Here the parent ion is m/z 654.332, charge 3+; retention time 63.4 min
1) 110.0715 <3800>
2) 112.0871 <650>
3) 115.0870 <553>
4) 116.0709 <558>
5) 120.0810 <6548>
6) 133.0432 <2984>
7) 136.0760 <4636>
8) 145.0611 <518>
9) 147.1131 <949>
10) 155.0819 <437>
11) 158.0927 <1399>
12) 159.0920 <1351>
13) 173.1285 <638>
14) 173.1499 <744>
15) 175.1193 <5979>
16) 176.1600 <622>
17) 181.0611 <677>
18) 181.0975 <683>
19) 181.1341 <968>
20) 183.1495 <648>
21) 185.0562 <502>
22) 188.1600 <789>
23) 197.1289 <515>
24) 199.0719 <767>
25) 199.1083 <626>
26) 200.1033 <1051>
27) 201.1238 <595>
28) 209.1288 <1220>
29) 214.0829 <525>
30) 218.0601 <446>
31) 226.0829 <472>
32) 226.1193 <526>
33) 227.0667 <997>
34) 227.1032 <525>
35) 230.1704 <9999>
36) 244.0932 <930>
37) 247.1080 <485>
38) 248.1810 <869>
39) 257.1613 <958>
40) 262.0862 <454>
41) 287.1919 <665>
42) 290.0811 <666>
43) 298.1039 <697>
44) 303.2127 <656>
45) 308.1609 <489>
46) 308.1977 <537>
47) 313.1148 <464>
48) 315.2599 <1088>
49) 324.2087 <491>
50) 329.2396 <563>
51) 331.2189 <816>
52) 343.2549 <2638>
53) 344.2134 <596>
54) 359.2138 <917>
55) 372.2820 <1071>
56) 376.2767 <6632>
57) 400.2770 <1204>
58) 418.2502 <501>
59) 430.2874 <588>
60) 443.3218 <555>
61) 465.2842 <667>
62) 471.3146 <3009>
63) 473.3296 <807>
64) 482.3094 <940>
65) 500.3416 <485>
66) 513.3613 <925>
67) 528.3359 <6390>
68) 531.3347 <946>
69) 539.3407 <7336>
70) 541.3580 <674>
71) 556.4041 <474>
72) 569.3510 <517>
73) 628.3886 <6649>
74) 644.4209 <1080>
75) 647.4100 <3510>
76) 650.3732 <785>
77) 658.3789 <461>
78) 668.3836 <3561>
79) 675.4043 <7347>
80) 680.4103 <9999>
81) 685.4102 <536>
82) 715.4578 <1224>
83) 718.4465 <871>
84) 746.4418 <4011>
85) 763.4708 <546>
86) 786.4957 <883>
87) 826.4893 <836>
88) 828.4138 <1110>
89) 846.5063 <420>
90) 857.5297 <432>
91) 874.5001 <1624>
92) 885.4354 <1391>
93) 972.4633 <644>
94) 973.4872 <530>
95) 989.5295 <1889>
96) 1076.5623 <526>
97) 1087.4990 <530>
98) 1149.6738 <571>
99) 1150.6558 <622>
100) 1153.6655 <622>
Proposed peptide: [TMT6plex]-LQGFAQDSGC[Carbamidomethyl]EYK[TMT6plex]
Est. probability: 99%
Modifications: a TMT 6/10/11-plex tag on the N-terminus, carbamidomethylation on C10 and a TMT 6/10/11-plex tag on K13
Elemental formula: C80[13C]8H135N19[15N]2O27S
Calculated mass: 1959.9766 Da
Share of listed intensity explained: 54%
Bonds covered: 12 of 12
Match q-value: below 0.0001
Protein: LD37516p (Dmel\CG11771, Q9VC06)
Measured neutral mass: 1959.974 Da
Residues whose order the peaks leave open: none
Ions assigned:
ion	m/z
F immonium	120.08
C(cam) immonium	133.04
Y immonium	136.08
internal SG	145.06
internal AQ	200.10
internal GC[Carbamidomethyl]	218.06
intact tag	230.17
internal QD	244.09
internal C[Carbamidomethyl]E-CO	262.09
internal C[Carbamidomethyl]E	290.08
a1	315.26
b1	343.25
y1	376.28
a2	443.32
b2	471.31
a3	500.34
b3	528.34
y2	539.34
a4	647.41
y3-H2O	650.37
b4-NH3	658.38
y3	668.38
b4	675.40
a5	718.45
b5	746.44
y4	828.41
a6	846.51
b6	874.50
y5	885.44
y6	972.46
b7	989.53
b8	1076.56
y7	1087.50

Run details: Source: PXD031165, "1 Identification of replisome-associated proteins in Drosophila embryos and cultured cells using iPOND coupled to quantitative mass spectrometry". Origin (species): Drosophila melanogaster. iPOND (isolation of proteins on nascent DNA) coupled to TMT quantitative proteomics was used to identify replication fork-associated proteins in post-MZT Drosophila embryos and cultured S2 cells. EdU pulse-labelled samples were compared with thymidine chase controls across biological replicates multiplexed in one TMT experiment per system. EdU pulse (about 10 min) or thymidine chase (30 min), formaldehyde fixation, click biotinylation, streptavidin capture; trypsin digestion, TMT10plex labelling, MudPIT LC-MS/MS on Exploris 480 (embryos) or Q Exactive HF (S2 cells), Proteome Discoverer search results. Sample conditions: extract: iPOND streptavidin pull-down of EdU-labelled nascent chromatin; multiplexed conditions: EdU pulse and thymidine chase replicates. enzyme=trypsin. Fragmentation | HCD.